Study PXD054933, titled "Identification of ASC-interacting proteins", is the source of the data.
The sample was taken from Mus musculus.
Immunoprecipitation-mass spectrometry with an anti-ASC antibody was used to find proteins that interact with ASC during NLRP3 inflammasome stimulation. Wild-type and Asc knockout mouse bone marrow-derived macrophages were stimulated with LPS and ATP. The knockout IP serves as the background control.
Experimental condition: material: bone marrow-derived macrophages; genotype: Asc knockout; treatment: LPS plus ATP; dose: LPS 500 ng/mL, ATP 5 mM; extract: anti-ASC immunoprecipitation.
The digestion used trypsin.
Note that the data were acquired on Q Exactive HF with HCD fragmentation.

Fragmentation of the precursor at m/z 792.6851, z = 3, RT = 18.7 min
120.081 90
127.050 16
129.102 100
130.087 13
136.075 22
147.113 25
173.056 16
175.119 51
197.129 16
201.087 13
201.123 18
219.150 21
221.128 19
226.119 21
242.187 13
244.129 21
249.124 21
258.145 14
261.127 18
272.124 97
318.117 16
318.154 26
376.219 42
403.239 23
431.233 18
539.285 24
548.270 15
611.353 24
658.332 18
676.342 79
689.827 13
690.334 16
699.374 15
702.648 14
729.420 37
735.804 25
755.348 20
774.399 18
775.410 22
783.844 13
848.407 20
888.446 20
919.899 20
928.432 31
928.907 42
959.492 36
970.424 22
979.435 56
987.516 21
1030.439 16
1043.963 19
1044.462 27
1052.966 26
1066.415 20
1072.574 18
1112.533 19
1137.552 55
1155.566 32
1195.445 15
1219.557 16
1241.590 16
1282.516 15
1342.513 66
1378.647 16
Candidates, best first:
1. GDVFTC[+58.0055]SVMHEALHN[+0.9840]HYTQK, probability 90%
Measured neutral mass: 2375.033 Da
Fragment ions:
mz,ion
147.113,y1
376.219,y3
539.285,y4
676.342,y5
928.432,y7
1112.533,y9
1241.590,y10
1378.647,y11
689.827,y11++
755.348,y12++
848.407,y14++
928.907,y15++
979.435,y16++
1052.966,y17++
173.056,b2
272.124,b3
129.102,y1-H2O
130.087,y1-NH3
258.145,y2-NH3
658.332,y5-H2O
548.270,y9-NH3++
919.899,y15-H2O++
970.424,y16-H2O++
1043.963,y17-H2O++
1044.462,y17-NH3++
244.129,a3
201.087,int. EA
221.128,int. FT-CO
249.124,int. FT
120.081,immonium F
136.075,immonium Y
690.334,y11++ M+1